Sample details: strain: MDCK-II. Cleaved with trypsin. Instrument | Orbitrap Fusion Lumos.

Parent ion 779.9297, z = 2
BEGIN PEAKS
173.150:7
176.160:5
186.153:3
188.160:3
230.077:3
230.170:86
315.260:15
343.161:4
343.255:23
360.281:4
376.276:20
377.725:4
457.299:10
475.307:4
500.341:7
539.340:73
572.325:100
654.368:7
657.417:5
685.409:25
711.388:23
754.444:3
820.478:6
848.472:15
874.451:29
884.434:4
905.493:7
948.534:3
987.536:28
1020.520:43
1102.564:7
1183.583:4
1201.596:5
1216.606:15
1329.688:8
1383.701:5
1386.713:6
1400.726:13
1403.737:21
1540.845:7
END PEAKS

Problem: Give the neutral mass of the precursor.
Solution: Using (m/z − 1.00728) × 2, the mass is 1557.845 Da.

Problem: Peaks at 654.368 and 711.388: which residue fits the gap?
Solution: The residue matching the gap of 57.020 is glycine (G), residue mass 57.021.

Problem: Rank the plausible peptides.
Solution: [TMT6plex]-LNDIYGDYK[TMT6plex] - 99%

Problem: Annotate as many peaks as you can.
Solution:
230.077	internal-ND
230.170	intact tag
315.260	a1
343.161	internal-NDI
343.255	b1
376.276	y1
457.299	b2
539.340	y2
572.325	b3
654.368	y3
657.417	a4
685.409	b4
711.388	y4
820.478	a5
848.472	b5
874.451	y5
905.493	b6
987.536	y6
1020.520	b7
1102.564	y7
1183.583	b8
1216.606	y8

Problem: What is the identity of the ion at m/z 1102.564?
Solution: The identity of the m/z 1102.564 peak is y7: the last 7 residues (DIYGDYK), charge 1+.

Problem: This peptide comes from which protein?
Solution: Monocarboxylate transporter 1 (A0A8C0NWZ3), residues 411 to 419 (shared; other genes: 5).

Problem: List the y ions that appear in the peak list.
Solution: y1, y2, y3, y4, y5, y6, y7 and y8.

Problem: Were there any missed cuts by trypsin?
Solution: None were missed.